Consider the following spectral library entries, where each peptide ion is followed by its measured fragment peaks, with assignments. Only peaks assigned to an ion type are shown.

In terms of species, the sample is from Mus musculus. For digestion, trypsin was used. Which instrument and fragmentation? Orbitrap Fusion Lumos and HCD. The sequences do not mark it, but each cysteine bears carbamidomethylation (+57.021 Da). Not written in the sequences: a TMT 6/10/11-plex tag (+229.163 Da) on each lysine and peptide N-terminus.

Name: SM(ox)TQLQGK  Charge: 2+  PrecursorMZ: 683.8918
230.170	9	tag ion
289.207	5	a1
317.202	3	b1
376.276	2	y1
400.239	1	b2-CH4SO
433.297	6	y2
501.287	1	b3-CH4SO
561.356	5	y3
629.346	5	b4-CH4SO
651.893	100	precursor-CH4SO++
674.440	4	y4
693.343	1	b4
742.430	4	b5-CH4SO
785.472	1	y5-NH3
802.498	6	y5
806.428	1	b5
870.488	5	b6-CH4SO
903.546	3	y6
927.510	1	b7-CH4SO
986.583	4	y7-CH4SO
Certainty: very strong

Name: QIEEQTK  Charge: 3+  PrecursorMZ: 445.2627
230.160	3	y2-H2O++
230.170	34	tag ion
239.165	2	y2++
241.082	6	internal EE-H2O
259.092	1	internal EE
294.189	4	y3-H2O++
330.234	20	a1
358.229	100	b1
376.276	50	y1
443.318	13	a2
454.286	2	b2-NH3
459.313	4	y2-H2O
471.313	52	b2
477.323	44	y2
572.360	9	a3
587.371	3	y3-H2O
588.355	17	y3-NH3
600.355	45	b3
605.384	10	y3
701.402	7	a4
711.388	2	b4-H2O
716.414	2	y4-H2O
717.399	1	y4-NH3
729.397	14	b4
734.426	4	y4
857.455	2	b5
Certainty: strong

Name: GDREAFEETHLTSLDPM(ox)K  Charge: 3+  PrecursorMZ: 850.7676
223.155	3	internal HL-CO
230.170	14	tag ion
239.113	3	internal TH
251.150	4	internal HL
310.686	2	y3++
376.276	21	y1
402.219	6	b2
459.313	7	y2-CH4SO
517.759	7	b7++
556.365	100	y3-CH4SO
558.319	2	b3
582.280	13	b8++
602.353	2	y3-H2O
620.364	33	y3
623.799	11	b9-H2O++
632.804	20	b9++
670.333	6	b4-NH3
671.392	15	y4-CH4SO
692.328	11	b10-H2O++
701.333	59	b10++
735.391	5	y4
741.372	4	b5-NH3
748.870	2	b11-H2O++
757.875	19	b11++
784.476	5	y5-CH4SO
799.394	14	b12-H2O++
808.399	7	b12++
829.434	8	precursor-CH4SO+++
842.910	10	b13-H2O++
848.473	2	y5
871.509	12	y6-CH4SO
877.470	2	a6
888.441	3	b6-NH3
899.452	4	b14-H2O++
905.467	4	b6
908.456	2	b14++
935.507	4	y6
956.965	8	b15-H2O++
965.971	28	b15++
972.555	21	y7-CH4SO
1006.516	4	a7
1017.484	5	b7-NH3
1034.511	10	b7
1036.555	8	y7
1085.640	8	y8-CH4SO
1135.558	10	a8
1146.527	5	b8-NH3
1149.638	3	y8
1163.553	21	b8
1236.606	19	a9
1246.589	18	b9-H2O
1264.600	25	b9
1373.660	4	a10
1401.659	5	b10
1930.929	3	b15
Certainty: very strong